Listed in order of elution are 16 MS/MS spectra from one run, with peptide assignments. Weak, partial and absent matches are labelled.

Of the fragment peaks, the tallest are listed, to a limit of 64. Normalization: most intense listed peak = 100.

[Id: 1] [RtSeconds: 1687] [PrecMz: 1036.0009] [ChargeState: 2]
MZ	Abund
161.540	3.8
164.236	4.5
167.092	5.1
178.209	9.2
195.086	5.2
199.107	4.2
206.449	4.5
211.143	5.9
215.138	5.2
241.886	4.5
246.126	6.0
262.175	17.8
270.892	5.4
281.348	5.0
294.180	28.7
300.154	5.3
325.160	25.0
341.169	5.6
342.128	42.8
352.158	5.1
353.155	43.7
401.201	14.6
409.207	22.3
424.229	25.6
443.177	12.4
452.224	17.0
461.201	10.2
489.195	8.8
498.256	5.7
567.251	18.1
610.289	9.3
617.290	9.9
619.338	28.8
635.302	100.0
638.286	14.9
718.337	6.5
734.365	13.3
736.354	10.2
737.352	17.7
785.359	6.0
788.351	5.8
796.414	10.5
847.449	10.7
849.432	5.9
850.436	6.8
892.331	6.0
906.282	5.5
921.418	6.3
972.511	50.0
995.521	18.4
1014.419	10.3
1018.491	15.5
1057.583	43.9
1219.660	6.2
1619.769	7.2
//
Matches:
- ASGHVDAFNDPLIDNKDSK(me2) | weak
- ASGHVDAFNDPLIDNK(me2)DSK | very weak
The peaks do not settle the modification site.
Fragment matches, assuming the first: y2 at 262.18, y5 at 619.34, y6 at 734.37, y7 at 847.45, y9 at 1057.58, y14 at 1619.77, b4 at 353.16, b5 at 452.22, b6 at 567.25, b7 at 638.29, b8 at 785.36, b10 at 1014.42, a4 at 325.16, a5 at 424.23, a7 at 610.29, internal HVD at 352.16

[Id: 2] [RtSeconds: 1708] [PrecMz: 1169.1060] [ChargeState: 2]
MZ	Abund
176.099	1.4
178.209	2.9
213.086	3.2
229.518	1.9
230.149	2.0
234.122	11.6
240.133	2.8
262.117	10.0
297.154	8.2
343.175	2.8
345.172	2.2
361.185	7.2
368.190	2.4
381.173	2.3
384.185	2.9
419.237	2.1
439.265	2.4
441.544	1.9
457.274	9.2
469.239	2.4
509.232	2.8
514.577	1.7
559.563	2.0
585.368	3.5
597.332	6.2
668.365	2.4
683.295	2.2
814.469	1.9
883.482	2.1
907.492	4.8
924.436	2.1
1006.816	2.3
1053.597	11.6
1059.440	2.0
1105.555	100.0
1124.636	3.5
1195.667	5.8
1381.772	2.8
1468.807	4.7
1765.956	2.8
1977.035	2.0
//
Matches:
- NFVPDPAQSSVAAPAAQTKPAAAK | strong
Fragment matches: y5 at 457.27, y6 at 585.37, y8 at 814.47, y11 at 1053.60, y12 at 1124.64, y13 at 1195.67, y15 at 1381.77, y16 at 1468.81, y21 at 1977.04, b2 at 262.12, b3 at 361.19, b3-H2O at 343.18, a2 at 234.12, internal AAP at 240.13, internal PAQ at 297.15, internal SSVA at 345.17, internal PAAQ at 368.19, internal PDPA at 381.17, internal PAQS at 384.19, internal PAAQT at 469.24, internal PDPAQ at 509.23, internal PAAQTK at 597.33

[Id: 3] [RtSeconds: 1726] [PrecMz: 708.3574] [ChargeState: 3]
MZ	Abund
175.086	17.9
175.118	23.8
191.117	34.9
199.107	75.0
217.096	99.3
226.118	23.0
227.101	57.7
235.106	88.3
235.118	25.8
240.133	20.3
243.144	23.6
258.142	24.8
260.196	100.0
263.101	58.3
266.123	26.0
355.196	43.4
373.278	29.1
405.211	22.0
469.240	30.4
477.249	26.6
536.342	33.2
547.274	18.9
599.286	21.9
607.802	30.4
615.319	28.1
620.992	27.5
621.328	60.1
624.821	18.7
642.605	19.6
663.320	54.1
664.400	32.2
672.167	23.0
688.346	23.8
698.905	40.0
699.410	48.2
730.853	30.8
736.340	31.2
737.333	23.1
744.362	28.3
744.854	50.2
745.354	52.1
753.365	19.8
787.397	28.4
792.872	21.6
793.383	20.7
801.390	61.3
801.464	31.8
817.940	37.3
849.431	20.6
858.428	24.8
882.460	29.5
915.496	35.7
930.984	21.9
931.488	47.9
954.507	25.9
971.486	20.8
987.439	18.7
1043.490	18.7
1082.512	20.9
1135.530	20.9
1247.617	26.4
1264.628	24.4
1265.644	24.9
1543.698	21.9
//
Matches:
- FDPEKNKW(ox)FNHQYLIK | moderate
Fragment matches: y2 at 260.20, y3 at 373.28, y4 at 536.34, y5 at 664.40, y6 at 801.46, y7 at 915.50, y9 at 1264.63, y12^2 at 817.94, y13^2 at 882.46, y14^2 at 930.98, y14^3 at 620.99, b2 at 263.10, y9-NH3 at 1247.62, b5-H2O at 599.29, b8-H2O at 1043.49, a2 at 235.11, internal PEK at 355.20, internal QYL at 405.21, internal PEKN at 469.24, y14^3+i at 621.33, y14^2+i at 931.49

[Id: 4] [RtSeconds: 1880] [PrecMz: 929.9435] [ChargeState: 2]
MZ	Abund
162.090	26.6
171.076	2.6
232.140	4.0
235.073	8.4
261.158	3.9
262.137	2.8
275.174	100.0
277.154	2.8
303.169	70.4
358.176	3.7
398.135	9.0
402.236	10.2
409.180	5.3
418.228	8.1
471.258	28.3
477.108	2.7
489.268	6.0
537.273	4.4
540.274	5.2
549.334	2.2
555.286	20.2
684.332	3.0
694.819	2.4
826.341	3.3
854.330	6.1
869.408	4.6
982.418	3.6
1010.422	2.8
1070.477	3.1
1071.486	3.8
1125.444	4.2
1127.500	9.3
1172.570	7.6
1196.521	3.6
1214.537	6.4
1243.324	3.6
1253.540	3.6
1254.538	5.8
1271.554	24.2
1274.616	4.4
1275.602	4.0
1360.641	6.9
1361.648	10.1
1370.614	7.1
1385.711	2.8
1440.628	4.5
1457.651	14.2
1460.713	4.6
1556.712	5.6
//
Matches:
- (+26)-IYVSVGSGSNNAEHGVDK | moderate
Fragment matches: y2 at 262.14, y4 at 418.23, y5 at 555.29, y6 at 684.33, y8 at 869.41, y10 at 1070.48, y11 at 1127.50, y12 at 1214.54, y13 at 1271.55, y14 at 1370.61, y15 at 1457.65, y16 at 1556.71, b2 at 303.17, b3 at 402.24, b4 at 489.27, y5-H2O at 537.27, y12-H2O at 1196.52, y13-H2O at 1253.54, y13-NH3 at 1254.54, y15-NH3 at 1440.63, b4-H2O at 471.26, a2 at 275.17, internal HGVD at 409.18, y10+i at 1071.49

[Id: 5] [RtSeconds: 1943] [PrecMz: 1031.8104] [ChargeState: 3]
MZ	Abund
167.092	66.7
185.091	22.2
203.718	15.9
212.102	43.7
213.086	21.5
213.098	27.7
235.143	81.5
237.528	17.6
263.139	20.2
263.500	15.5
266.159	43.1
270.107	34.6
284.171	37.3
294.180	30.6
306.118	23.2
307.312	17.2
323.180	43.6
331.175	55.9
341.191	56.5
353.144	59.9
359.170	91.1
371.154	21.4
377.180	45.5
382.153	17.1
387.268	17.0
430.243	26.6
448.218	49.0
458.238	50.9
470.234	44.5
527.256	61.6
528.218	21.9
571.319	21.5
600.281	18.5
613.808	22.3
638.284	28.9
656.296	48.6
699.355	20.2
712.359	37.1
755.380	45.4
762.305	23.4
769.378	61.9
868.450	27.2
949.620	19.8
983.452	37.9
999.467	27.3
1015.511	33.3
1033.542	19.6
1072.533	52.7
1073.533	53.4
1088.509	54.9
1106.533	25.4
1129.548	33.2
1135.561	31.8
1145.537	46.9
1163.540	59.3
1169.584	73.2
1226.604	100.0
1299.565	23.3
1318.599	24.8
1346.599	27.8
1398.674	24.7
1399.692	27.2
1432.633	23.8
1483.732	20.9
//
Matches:
- YVNAIHSSSFPDGTYGGNPGGFVIEGEH(cam)K | weak
- YVNAIHSSSFPDGTYGGNPGGFVIEGEHK(cam) | very weak
The peaks do not settle the modification site.
Fragment matches, assuming the first: y2 at 341.19, y3 at 470.23, y4 at 527.26, y5 at 656.30, y6 at 769.38, y7 at 868.45, y8 at 1015.51, y9 at 1072.53, y10 at 1129.55, y11 at 1226.60, y11^2 at 613.81, b2 at 263.14, b3 at 377.18, b4 at 448.22, b10 at 1106.53, b12 at 1318.60, y2-H2O at 323.18, y5-H2O at 638.28, b3-H2O at 359.17, b10-H2O at 1088.51, a2 at 235.14, internal PD-CO at 185.09, internal NP at 212.10, internal PD at 213.09, internal PDG at 270.11, internal PDGT at 371.15, internal PGGFV at 458.24, internal PGGFVI at 571.32, y9+i at 1073.53

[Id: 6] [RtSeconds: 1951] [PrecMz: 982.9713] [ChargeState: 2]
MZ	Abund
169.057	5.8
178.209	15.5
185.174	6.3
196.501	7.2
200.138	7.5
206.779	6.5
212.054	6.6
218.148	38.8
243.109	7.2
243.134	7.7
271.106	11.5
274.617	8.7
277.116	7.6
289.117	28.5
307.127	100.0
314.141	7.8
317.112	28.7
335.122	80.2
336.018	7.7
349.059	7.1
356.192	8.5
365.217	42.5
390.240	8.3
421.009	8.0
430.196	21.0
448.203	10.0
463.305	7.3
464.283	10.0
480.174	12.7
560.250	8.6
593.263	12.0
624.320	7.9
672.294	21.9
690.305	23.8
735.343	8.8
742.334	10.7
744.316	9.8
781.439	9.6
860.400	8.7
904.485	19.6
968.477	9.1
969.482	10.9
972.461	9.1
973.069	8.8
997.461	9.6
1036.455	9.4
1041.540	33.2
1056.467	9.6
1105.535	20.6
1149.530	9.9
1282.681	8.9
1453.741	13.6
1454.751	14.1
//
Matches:
- (ac)-EYIGNAAVHGQM(ox)ATVFAK | very weak
Fragment matches: y2 at 218.15, y3 at 365.22, y4 at 464.28, y9 at 968.48, y10 at 1105.54, b2 at 335.12, b3 at 448.20, b6 at 690.31, b8 at 860.40, b9 at 997.46, y2-H2O at 200.14, y9-CH4SO at 904.49, y10-CH4SO at 1041.54, y13-CH4SO at 1282.68, y15-CH4SO at 1453.74, b2-H2O at 317.11, b3-H2O at 430.20, b6-H2O at 672.29, b7-NH3 at 744.32, b14-H2O^2 at 742.33, a2 at 307.13, internal GNA at 243.11, internal GNAA at 314.14, internal IGNA at 356.19, y9+i at 969.48, y15-CH4SO+i at 1454.75

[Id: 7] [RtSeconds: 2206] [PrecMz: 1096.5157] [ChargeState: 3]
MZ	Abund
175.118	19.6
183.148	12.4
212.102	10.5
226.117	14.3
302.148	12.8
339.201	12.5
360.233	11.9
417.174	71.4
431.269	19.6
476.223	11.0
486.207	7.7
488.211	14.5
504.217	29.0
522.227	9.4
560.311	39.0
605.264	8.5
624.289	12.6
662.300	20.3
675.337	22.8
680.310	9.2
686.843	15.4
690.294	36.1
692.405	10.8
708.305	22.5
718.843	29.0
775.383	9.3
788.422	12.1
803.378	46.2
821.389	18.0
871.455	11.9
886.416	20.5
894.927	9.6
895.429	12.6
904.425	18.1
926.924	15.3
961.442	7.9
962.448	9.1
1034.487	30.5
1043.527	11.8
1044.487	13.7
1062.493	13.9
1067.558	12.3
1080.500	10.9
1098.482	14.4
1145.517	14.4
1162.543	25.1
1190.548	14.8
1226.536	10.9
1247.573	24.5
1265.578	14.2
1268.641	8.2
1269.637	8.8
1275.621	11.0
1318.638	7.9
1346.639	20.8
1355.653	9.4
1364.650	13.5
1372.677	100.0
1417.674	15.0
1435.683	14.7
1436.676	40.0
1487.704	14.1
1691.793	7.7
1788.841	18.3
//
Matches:
- EPASHWITGTQGVAPGFDPLQM(ox)M(diox)IDEAGKR | strong
Fragment matches: y1 at 175.12, y3 at 360.23, y4 at 431.27, y5 at 560.31, y6 at 675.34, y7 at 788.42, y9 at 1098.48, y10 at 1226.54, y12 at 1436.68, y12^2 at 718.84, y16^2 at 926.92, y17^2 at 962.45, b5 at 522.23, b6 at 708.31, b7 at 821.39, b10 at 1080.50, b12 at 1265.58, b13 at 1364.65, b14 at 1435.68, y9-CH4SO at 1034.49, y10-CH4SO at 1162.54, y10-NH3^2 at 605.26, y11-CH4SO at 1275.62, y12-CH4SO at 1372.68, y12-CH4SO^2 at 686.84, y13-CH4SO at 1487.70, y15-CH4SO at 1691.79, y16-CH4SO at 1788.84, y16-CH4SO^2 at 894.93, b5-H2O at 504.22, b6-H2O at 690.29, b7-H2O at 803.38, b8-H2O at 904.43, b9-H2O at 961.44, b10-H2O at 1062.49, b11-H2O at 1190.55, b12-H2O at 1247.57, b12-H2O^2 at 624.29, b13-H2O at 1346.64, b14-H2O at 1417.67, a6 at 680.31, internal APG at 226.12, internal PGF at 302.15, internal PLQ at 339.20, internal PGFD at 417.17, y16-CH4SO^2+i at 895.43

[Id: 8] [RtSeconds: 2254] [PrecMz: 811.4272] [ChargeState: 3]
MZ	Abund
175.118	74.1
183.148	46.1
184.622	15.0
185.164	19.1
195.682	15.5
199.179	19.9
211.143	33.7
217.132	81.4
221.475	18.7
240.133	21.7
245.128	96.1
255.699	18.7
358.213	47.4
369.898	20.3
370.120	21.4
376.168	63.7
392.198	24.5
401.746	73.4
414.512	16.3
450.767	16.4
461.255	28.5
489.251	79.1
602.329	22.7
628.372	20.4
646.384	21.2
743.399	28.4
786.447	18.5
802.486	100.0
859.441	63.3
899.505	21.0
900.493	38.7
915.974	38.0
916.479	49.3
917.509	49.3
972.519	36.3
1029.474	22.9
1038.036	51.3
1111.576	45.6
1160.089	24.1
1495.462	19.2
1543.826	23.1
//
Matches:
- IPFMLIVGEEEEKN(deam)GTISIRR | strong
Fragment matches: y1 at 175.12, y7 at 802.49, y7^2 at 401.75, y8 at 917.51, y15^2 at 859.44, y16^2 at 915.97, y17^2 at 972.52, y18^2 at 1038.04, y19^2 at 1111.58, y20^2 at 1160.09, b2 at 211.14, b3 at 358.21, b4 at 489.25, b5 at 602.33, y8-H2O at 899.51, y8-NH3 at 900.49, a2 at 183.15, a4 at 461.26, internal PF-CO at 217.13, internal PF at 245.13, internal PFM at 376.17, internal FML at 392.20, y16^2+i at 916.48

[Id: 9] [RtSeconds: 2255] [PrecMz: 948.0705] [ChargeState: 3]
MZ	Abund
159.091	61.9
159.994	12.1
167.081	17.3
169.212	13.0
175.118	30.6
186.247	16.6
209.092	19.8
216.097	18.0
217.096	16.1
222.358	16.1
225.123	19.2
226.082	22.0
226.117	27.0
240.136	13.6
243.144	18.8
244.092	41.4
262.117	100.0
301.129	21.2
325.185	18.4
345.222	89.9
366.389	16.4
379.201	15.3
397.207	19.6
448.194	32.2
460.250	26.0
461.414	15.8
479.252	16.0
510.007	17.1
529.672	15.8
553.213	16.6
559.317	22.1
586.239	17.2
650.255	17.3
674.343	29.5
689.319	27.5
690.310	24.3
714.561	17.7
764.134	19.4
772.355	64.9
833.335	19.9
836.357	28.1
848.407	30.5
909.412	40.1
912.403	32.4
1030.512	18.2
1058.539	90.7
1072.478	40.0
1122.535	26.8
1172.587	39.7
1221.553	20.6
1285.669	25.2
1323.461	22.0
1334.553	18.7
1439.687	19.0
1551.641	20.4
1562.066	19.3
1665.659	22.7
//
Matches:
- FNWFLYNKN(deam)SEFDYHM(ox)NDDLGR | weak
- FNWFLYN(deam)KNSEFDYHM(ox)NDDLGR | very weak
Fragment matches, assuming the first: y1 at 175.12, y3 at 345.22, y4 at 460.25, y6 at 689.32, y7 at 836.36, b2 at 262.12, b3 at 448.19, b21^2 at 1334.55, y7-CH4SO at 772.36, y8-CH4SO at 909.41, y9-CH4SO at 1072.48, immonium W at 159.09

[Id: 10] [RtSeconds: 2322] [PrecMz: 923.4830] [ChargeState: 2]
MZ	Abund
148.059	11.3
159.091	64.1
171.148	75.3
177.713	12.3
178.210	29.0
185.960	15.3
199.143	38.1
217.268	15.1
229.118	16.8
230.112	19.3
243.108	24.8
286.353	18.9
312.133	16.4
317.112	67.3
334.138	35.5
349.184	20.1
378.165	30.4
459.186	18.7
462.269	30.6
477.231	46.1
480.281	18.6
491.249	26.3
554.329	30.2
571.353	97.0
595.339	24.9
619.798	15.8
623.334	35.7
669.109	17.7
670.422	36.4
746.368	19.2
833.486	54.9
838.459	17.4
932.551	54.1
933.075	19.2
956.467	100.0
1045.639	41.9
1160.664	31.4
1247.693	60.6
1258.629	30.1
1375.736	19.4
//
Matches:
- LDQNQSDIVYVPSLAR(me2) | strong
Fragment matches: y5 at 571.35, y6 at 670.42, y7 at 833.49, y8 at 932.55, y9 at 1045.64, y10 at 1160.66, y11 at 1247.69, b2 at 229.12, y5-NH3 at 554.33, internal DIVY at 491.25

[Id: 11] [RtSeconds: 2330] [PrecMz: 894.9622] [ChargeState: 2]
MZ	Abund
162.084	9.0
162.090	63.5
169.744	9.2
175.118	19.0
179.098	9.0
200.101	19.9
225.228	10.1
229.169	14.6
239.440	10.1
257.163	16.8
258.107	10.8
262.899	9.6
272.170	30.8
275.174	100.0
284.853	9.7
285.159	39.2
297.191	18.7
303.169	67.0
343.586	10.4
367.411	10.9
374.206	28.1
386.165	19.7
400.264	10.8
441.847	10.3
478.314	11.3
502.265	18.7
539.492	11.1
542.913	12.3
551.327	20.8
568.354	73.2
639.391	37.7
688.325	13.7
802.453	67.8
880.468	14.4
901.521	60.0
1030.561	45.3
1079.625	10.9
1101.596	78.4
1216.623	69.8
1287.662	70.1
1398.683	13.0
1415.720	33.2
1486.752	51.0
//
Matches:
- (ac)-FLAQADAEVYAPAKPR | strong
Fragment matches: y1 at 175.12, y2 at 272.17, y3 at 400.26, y5 at 568.35, y6 at 639.39, y7 at 802.45, y8 at 901.52, y9 at 1030.56, y10 at 1101.60, y11 at 1216.62, y12 at 1287.66, y13 at 1415.72, y14 at 1486.75, b2 at 303.17, b3 at 374.21, b4 at 502.27, b6 at 688.33, y5-NH3 at 551.33, y13-NH3 at 1398.68, b2-H2O at 285.16, a1 at 162.09, a2 at 275.17, internal AQ at 200.10, internal ADA at 258.11, internal PAK at 297.19, internal AQAD at 386.17

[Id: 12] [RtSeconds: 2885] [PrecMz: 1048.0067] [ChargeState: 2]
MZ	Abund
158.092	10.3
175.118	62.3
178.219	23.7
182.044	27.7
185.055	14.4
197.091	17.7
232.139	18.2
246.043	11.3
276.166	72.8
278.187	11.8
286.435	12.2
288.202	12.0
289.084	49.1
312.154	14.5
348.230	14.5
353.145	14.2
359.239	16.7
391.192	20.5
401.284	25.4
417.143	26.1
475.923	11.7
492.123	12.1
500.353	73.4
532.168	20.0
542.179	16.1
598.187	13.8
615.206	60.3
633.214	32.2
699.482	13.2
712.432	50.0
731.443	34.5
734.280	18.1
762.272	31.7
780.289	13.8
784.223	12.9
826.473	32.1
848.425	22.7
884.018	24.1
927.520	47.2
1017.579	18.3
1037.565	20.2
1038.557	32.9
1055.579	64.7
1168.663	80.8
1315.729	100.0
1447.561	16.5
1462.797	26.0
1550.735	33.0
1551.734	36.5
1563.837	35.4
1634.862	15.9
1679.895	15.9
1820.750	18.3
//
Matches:
- (ac)-DMQDTFFIQTNPDVLLR | strong
Fragment matches: y1 at 175.12, y2 at 288.20, y3 at 401.28, y4 at 500.35, y6 at 712.43, y7 at 826.47, y8 at 927.52, y9 at 1055.58, y10 at 1168.66, y11 at 1315.73, y12 at 1462.80, y13 at 1563.84, b2 at 289.08, b3 at 417.14, b4 at 532.17, b5 at 633.21, b6 at 780.29, y1-NH3 at 158.09, y9-H2O at 1037.57, y9-NH3 at 1038.56, b5-H2O at 615.21, b6-H2O at 762.27, internal PDV at 312.15

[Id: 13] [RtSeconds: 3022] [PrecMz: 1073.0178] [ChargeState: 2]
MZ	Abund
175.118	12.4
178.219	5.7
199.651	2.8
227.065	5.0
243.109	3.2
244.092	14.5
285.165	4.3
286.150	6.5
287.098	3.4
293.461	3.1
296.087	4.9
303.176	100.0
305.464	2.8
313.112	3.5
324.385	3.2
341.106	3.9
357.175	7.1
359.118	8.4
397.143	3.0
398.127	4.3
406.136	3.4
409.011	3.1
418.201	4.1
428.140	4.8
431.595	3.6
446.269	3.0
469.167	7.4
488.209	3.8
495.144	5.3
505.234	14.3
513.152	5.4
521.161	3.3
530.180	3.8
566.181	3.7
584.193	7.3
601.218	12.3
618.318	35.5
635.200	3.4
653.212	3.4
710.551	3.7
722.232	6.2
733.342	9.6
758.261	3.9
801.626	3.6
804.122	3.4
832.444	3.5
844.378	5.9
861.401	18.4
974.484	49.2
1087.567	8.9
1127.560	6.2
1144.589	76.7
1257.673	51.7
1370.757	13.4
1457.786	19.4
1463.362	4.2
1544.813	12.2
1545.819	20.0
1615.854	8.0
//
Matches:
- DQN(deam)GNASSIIGIIQDISDQR | very strong
Fragment matches: y1 at 175.12, y2 at 303.18, y3 at 418.20, y4 at 505.23, y5 at 618.32, y6 at 733.34, y7 at 861.40, y8 at 974.48, y9 at 1087.57, y10 at 1144.59, y11 at 1257.67, y12 at 1370.76, y13 at 1457.79, y14 at 1544.81, y15 at 1615.85, b2 at 244.09, b3 at 359.12, b5 at 530.18, b6 at 601.22, y2-H2O at 285.17, y2-NH3 at 286.15, y4-NH3 at 488.21, y7-NH3 at 844.38, y10-NH3 at 1127.56, b2-NH3 at 227.07, b3-H2O at 341.11, b4-H2O at 398.13, b5-NH3 at 513.15, b6-NH3 at 584.19, b8-NH3 at 758.26, internal GNA at 243.11, internal N(deam)GN at 287.10, internal IQD at 357.18, y14+i at 1545.82

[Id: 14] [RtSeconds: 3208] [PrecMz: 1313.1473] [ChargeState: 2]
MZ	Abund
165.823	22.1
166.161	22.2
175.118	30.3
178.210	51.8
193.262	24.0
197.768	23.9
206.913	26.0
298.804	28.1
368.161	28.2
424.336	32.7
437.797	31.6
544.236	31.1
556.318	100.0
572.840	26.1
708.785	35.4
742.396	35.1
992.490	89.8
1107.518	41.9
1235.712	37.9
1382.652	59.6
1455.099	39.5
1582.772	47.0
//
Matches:
- DVIGFSPEVVSIFQN(deam)YSWPGNLR | strong
Fragment matches: y1 at 175.12, y5 at 556.32, y6 at 742.40, y8 at 992.49, y9 at 1107.52, y11 at 1382.65

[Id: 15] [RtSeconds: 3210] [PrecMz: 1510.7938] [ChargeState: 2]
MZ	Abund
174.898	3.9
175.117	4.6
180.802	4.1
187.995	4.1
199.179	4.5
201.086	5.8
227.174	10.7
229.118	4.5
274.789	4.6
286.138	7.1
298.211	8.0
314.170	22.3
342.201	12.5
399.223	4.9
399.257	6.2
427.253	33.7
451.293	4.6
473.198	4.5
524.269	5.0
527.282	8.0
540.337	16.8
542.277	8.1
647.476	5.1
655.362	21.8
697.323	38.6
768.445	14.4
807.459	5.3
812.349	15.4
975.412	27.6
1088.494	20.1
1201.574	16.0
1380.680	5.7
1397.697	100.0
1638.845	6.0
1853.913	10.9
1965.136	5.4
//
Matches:
- IIAELIDLGVENTQIPVLLYDNSSFSR as its M+1 isotope | very strong
Fragment matches: y1 at 175.12, y6 at 697.32, y7 at 812.35, y8 at 975.41, y9 at 1088.49, y10 at 1201.57, y12 at 1397.70, y14 at 1638.85, b2 at 227.17, b3 at 298.21, b4 at 427.25, b5 at 540.34, b7 at 768.45, y12-NH3 at 1380.68, a2 at 199.18, a4 at 399.26, internal AE at 201.09, internal ID at 229.12, internal DLG at 286.14, internal IAE at 314.17, internal LID at 342.20, internal IDLG at 399.22, internal ENTQ at 473.20

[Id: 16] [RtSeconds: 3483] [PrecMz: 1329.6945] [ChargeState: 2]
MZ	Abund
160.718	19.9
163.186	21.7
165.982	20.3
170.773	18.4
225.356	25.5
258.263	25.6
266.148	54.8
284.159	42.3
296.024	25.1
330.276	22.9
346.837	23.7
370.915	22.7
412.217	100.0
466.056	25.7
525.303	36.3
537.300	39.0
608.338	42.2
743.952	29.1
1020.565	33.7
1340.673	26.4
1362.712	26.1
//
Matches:
- (ac)-IQQIASISANNDEVIGELIATAFAK | weak
Fragment matches: y5 at 537.30, y6 at 608.34, y10 at 1020.57, b2 at 284.16, b3 at 412.22, b4 at 525.30, b2-H2O at 266.15

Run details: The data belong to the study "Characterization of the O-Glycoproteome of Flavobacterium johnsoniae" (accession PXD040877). The biological source of the sample is Flavobacterium johnsoniae UW101. Recorded for this sample: strain: UW101; material: soluble fraction; extract: SDS-PAGE gel bands, trypsin digest. Digest: trypsin. For these measurements the instrument was Orbitrap Fusion Lumos.